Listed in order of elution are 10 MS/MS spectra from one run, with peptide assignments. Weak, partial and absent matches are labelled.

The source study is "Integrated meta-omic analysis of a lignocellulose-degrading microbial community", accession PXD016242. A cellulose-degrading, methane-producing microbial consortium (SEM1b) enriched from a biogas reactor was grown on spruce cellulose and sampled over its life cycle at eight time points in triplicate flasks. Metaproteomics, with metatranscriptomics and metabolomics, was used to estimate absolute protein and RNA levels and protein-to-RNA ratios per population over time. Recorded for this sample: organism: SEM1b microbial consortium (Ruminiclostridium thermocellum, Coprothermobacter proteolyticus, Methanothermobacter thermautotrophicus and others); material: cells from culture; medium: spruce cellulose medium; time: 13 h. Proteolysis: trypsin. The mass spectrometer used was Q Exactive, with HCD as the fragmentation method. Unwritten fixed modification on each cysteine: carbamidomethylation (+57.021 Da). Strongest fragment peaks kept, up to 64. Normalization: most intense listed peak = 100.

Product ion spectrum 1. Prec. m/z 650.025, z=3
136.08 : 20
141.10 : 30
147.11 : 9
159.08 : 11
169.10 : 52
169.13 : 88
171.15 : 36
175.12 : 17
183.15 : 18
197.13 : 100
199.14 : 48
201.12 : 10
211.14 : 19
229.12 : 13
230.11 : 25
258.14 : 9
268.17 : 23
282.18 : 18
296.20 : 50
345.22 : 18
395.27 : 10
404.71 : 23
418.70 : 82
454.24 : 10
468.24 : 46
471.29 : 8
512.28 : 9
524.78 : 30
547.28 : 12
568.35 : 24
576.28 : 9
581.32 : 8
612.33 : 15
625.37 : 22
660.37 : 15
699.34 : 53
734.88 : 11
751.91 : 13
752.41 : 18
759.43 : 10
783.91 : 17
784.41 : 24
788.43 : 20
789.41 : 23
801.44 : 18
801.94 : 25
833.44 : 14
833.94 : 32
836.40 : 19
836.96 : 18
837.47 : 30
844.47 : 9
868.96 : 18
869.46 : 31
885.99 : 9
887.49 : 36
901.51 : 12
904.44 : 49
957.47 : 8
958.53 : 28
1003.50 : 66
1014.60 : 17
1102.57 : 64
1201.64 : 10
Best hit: LPAVVIRPFNTYGPM[Oxidation]QK with an M+1 precursor - 0.80
Neutral mass: 1947.053 Da (M+1 peak)
Explained peaks:
147.11  y1
576.28  y5
783.91  y13^2+
833.44  y14^2+
868.96  y15^2+
211.14  b2
282.18  b3
258.14  y2-NH3
512.28  y5-CH4SO
751.91  y13-CH4SO^2+
801.44  y14-CH4SO^2+
836.96  y15-CH4SO^2+
183.15  a2
136.08  Y immonium
752.41  y13-CH4SO^2+ isotope
784.41  y13^2+ isotope
801.94  y14-CH4SO^2+ isotope
833.94  y14^2+ isotope
837.47  y15-CH4SO^2+ isotope
869.46  y15^2+ isotope

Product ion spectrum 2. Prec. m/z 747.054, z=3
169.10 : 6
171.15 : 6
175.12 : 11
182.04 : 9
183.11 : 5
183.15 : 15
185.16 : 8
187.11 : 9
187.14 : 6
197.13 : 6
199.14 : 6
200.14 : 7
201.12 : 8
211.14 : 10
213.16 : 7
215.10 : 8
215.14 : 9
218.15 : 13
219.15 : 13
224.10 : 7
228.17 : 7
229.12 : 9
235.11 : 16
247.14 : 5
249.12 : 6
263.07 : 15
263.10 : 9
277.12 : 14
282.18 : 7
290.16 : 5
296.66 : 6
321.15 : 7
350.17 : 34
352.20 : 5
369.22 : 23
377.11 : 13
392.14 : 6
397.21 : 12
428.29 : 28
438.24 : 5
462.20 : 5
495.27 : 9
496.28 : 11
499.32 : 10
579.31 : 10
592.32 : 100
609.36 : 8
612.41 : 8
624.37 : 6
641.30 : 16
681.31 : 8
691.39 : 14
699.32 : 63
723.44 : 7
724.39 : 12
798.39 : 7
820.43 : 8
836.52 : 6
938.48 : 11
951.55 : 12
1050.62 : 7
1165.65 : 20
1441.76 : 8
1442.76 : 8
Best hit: VKPLGEVIDVDFEVP[Oxidation]GCPPR - 0.75
Neutral mass: 2238.140 Da
Explained peaks:
175.12  y1
369.22  y3
699.32  y6
350.17  y6^2+
798.39  y7
228.17  b2
624.37  b6
723.44  b7
836.52  b8
951.55  b9
1050.62  b10
1165.65  b11
1441.76  b13
352.20  y3-NH3
211.14  b2-NH3
392.14  internal DFE
397.21  internal PLGE
496.28  internal PLGEV
609.36  internal PLGEVI
1442.76  b13 isotope

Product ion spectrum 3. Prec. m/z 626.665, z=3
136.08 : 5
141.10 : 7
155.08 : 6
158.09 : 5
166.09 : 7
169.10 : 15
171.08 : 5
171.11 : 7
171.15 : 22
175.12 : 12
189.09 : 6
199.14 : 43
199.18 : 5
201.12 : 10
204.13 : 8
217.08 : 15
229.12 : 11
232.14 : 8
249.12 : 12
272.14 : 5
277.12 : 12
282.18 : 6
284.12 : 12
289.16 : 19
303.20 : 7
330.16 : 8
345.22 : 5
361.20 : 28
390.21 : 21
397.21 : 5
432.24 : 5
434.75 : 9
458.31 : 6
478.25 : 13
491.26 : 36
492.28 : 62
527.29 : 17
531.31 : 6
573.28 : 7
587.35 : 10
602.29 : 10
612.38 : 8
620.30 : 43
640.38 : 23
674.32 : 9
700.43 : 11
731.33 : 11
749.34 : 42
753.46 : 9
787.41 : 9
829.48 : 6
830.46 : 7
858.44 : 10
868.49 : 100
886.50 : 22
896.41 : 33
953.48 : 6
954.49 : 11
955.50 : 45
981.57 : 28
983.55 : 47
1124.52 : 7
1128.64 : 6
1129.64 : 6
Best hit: LREQILDIFEETTGGR with an M+1 precursor - 0.99
Molecular formula: C81H133N23O28
Theoretical neutral mass: 1875.9690 Da
Neutral mass: 1876.973 Da (M+1 peak)
Explained peaks:
175.12  y1
232.14  y2
289.16  y3
390.21  y4
491.26  y5
620.30  y6
749.34  y7
896.41  y8
1124.52  y10
527.29  b4
640.38  b5
753.46  b6
868.49  b7
434.75  b7^2+
981.57  b8
1128.64  b9
158.09  y1-NH3
272.14  y3-NH3
602.29  y6-H2O
731.33  y7-H2O
612.38  a5
201.12  internal LD-CO
229.12  internal LD
249.12  internal FE-CO
277.12  internal FE

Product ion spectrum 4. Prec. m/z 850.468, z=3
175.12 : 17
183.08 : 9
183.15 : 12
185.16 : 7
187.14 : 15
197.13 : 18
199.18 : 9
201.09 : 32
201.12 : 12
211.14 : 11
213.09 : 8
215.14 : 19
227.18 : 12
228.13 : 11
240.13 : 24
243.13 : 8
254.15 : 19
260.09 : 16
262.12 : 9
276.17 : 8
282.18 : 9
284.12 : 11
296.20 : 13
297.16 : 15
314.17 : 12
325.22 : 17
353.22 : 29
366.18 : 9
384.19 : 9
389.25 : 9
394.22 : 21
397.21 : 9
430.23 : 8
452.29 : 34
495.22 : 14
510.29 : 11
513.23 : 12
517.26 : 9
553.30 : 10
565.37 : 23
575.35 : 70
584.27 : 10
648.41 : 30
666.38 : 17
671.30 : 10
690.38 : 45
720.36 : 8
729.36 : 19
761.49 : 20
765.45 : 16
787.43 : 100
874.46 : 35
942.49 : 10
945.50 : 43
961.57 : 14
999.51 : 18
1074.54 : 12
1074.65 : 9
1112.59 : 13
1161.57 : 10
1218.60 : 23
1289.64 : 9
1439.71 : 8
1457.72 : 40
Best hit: EALPVGVVLTIPAAGSEASPN[Deamidated]SVITR - 0.99
Molecular formula: C112H189N29O38
Theoretical neutral mass: 2548.3748 Da
Neutral mass: 2548.382 Da
Explained peaks:
175.12  y1
276.17  y2
389.25  y3
575.35  y5
690.38  y6
787.43  y7
394.22  y7^2+
874.46  y8
945.50  y9
1074.54  y10
1161.57  y11
1218.60  y12
1289.64  y13
1457.72  y15
729.36  y15^2+
201.09  b2
314.17  b3
510.29  b5
666.38  b7
765.45  b8
1439.71  y15-H2O
720.36  y15-H2O^2+
183.08  b2-H2O
961.57  b10-H2O
1074.65  b11-H2O
183.15  internal LP-CO
187.14  internal LT-CO
197.13  internal PV
211.14  internal LP
213.09  internal PN[Deamidated]
215.14  internal LT
240.13  internal PAA
254.15  internal PVG
282.18  internal ALP
297.16  internal PAAG
353.22  internal PVGV
384.19  internal PAAGS
452.29  internal PVGVV
513.23  internal PAAGSE
565.37  internal PVGVVL

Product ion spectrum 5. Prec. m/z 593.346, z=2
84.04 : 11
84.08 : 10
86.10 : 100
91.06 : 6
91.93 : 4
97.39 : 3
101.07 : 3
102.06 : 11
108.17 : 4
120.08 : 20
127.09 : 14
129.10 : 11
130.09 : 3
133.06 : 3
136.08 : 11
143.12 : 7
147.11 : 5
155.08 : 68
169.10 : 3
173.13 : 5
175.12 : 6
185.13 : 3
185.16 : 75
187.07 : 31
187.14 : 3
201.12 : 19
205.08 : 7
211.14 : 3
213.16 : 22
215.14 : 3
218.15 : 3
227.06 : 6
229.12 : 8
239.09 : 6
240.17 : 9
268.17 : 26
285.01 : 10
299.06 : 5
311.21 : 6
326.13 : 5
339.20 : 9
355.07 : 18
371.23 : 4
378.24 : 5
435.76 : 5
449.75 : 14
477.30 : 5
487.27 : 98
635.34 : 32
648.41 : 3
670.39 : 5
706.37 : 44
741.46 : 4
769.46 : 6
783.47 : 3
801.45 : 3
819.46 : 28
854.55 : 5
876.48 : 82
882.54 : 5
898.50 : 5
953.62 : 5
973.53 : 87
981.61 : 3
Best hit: not identified
Neutral mass: 1184.677 Da

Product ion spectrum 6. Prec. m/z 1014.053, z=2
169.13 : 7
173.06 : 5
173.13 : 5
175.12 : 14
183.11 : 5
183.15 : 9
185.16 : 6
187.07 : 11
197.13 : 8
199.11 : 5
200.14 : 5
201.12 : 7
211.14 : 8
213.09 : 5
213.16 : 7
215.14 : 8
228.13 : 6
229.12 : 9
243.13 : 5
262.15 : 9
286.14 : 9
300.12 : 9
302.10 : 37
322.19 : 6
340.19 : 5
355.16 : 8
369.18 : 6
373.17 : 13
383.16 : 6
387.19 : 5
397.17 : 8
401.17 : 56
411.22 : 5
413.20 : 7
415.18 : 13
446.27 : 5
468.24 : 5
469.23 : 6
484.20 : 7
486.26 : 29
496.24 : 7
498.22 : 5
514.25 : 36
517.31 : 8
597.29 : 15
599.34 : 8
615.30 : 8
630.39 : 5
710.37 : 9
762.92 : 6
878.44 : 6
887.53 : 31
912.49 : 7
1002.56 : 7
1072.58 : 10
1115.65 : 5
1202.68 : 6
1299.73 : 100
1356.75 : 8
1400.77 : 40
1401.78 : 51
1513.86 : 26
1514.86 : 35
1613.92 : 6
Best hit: IN[Deamidated]GEVITPSLDGSILAGITR - 0.95
Molecular formula: C88H151N23O31
Theoretical neutral mass: 2026.0946 Da
Neutral mass: 2026.091 Da
Explained peaks:
175.12  y1
446.27  y4
517.31  y5
630.39  y6
887.53  y9
1002.56  y10
1115.65  y11
1202.68  y12
1299.73  y13
1400.77  y14
1513.86  y15
229.12  b2
286.14  b3
415.18  b4
514.25  b5
397.17  b4-H2O
496.24  b5-H2O
710.37  b7-H2O
201.12  a2
387.19  a4
486.26  a5
173.06  internal N[Deamidated]G
185.16  internal VI-CO
187.07  internal GE
197.13  internal IT-H2O
199.11  internal TP
213.16  internal VI
215.14  internal IT
302.10  internal N[Deamidated]GE
373.17  internal SLDG
401.17  internal N[Deamidated]GEV
413.20  internal PSLD
1401.78  y14 isotope
1514.86  y15 isotope

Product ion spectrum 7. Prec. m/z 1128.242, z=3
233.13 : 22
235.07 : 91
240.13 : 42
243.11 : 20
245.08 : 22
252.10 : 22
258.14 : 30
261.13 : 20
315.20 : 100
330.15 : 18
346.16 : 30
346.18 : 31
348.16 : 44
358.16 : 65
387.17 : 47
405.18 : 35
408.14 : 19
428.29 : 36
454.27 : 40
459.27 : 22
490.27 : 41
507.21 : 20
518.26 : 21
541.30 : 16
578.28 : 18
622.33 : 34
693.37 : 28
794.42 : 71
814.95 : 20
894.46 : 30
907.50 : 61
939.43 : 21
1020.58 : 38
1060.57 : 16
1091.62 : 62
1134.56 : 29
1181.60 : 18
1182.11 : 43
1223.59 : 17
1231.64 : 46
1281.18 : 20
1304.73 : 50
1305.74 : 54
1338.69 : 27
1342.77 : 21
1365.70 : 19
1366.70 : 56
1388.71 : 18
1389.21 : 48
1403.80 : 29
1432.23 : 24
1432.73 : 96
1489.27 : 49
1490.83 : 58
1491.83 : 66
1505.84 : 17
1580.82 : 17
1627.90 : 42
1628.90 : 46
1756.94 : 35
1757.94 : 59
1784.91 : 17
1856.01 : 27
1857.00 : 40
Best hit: GISM[Oxidation]LSTDVVDEYVVEHSVNVAIITAYIGNR with an M+2 precursor - 0.98
Molecular formula: C148H238N38O50S
Theoretical neutral mass: 3379.6970 Da
Neutral mass: 3381.704 Da (M+2 peak)
Explained peaks:
346.18  y3
459.27  y4
622.33  y5
693.37  y6
794.42  y7
907.50  y8
1020.58  y9
1091.62  y10
1304.73  y12
1403.80  y13
1490.83  y14
1627.90  y15
1756.94  y16
1856.01  y17
1181.60  y21^2+
1388.71  y25^2+
1432.23  y26^2+
258.14  b3
405.18  b4
518.26  b5
240.13  b3-H2O
387.17  b4-H2O
454.27  b5-CH4SO
541.30  b6-CH4SO
490.27  a5
330.15  internal ISM[Oxidation]-H2O
348.16  internal ISM[Oxidation]
408.14  internal DEY
507.21  internal VDEY
1182.11  y21^2+ isotope
1305.74  y12 isotope
1389.21  y25^2+ isotope
1432.73  y26^2+ isotope
1491.83  y14 isotope
1628.90  y15 isotope
1757.94  y16 isotope
1857.00  y17 isotope

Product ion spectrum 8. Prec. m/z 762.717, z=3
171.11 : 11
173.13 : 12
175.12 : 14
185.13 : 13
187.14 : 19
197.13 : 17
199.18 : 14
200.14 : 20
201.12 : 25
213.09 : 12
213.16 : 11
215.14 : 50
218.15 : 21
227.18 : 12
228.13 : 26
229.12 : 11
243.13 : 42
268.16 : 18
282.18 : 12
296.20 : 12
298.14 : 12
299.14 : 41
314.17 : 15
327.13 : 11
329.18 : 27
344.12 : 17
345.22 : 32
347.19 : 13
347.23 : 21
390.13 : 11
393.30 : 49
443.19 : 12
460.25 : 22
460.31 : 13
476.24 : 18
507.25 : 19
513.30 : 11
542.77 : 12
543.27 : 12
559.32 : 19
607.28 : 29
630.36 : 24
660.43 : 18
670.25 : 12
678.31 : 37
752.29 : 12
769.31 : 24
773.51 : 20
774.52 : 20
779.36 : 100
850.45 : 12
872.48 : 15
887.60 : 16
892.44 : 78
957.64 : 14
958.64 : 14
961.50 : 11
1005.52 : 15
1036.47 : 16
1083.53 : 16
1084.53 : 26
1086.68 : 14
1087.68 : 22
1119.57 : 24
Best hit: YYNN[Deamidated]NVIATLNLLTAMEEAK - 0.35; else YYN[Deamidated]NNVIATLNLLTAMEEAK - 0.35; else YYNNN[Deamidated]VIATLNLLTAMEEAK - 0.25
Localization is not certain.
Neutral mass: 2285.129 Da
Explained peaks for the leading candidate:
218.15  y2
347.19  y3
476.24  y4
607.28  y5
678.31  y6
779.36  y7
892.44  y8
1005.52  y9
1119.57  y10
327.13  b2
670.25  b5
769.31  b6
200.14  y2-H2O
201.12  y2-NH3
329.18  y3-H2O
752.29  b6-NH3
1036.47  b9-H2O
299.14  a2
344.12  internal NN[Deamidated]N
390.13  internal MEE
443.19  internal NN[Deamidated]NV

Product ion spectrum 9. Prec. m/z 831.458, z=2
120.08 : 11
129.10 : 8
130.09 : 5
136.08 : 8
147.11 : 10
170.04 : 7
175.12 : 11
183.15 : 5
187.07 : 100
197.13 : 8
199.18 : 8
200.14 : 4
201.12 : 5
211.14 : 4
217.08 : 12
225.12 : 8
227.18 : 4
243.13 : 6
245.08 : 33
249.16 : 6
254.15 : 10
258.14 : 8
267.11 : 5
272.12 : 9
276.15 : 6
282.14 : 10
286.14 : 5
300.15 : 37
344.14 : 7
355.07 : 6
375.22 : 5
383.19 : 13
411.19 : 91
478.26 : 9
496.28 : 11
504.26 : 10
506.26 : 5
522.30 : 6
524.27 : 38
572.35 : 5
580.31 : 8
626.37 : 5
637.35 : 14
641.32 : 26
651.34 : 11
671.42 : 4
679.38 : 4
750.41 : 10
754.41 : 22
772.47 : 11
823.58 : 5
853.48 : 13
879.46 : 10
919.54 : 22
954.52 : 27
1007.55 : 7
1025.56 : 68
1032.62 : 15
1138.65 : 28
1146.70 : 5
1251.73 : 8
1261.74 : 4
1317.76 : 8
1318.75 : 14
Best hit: DEVGDLLFTVVNLAR with an M+1 precursor - 0.90
Molecular formula: C74H121N19O24
Theoretical neutral mass: 1659.8832 Da
Neutral mass: 1660.901 Da (M+1 peak)
Explained peaks:
175.12  y1
572.35  y5
671.42  y6
772.47  y7
919.54  y8
1032.62  y9
1317.76  y12
245.08  b2
344.14  b3
217.08  a2
120.08  F immonium
1318.75  y12 isotope

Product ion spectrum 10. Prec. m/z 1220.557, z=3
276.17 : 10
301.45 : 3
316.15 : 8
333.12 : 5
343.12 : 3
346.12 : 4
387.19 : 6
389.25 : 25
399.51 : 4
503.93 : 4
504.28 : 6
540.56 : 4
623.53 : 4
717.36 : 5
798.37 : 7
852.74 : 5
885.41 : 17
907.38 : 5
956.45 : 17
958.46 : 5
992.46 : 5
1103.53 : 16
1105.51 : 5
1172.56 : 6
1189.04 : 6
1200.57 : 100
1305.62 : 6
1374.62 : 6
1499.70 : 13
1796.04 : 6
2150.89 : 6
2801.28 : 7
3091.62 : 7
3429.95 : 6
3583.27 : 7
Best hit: SDLASAGM[Oxidation]QIISMVASYTDSNGNQPFASYMDLTR with an M+2 precursor - 0.50; else SDLASAGM[Oxidation]QIISMVASYTDSN[Deamidated]GNQPFASYMDLTR with an M+1 precursor - 0.30; else SDLASAGMQIISM[Oxidation]VASYTDSNGNQPFASYMDLTR with an M+2 precursor - 0.05
Neutral mass: 3658.649 Da (M+2 peak)
Explained peaks for the leading candidate:
276.17  y2
389.25  y3
504.28  y4
798.37  y6
885.41  y7
956.45  y8
1200.57  y10
1499.70  y13
316.15  b3
387.19  b4
1103.53  b11
1172.56  b12-H2O
333.12  internal GM[Oxidation]Q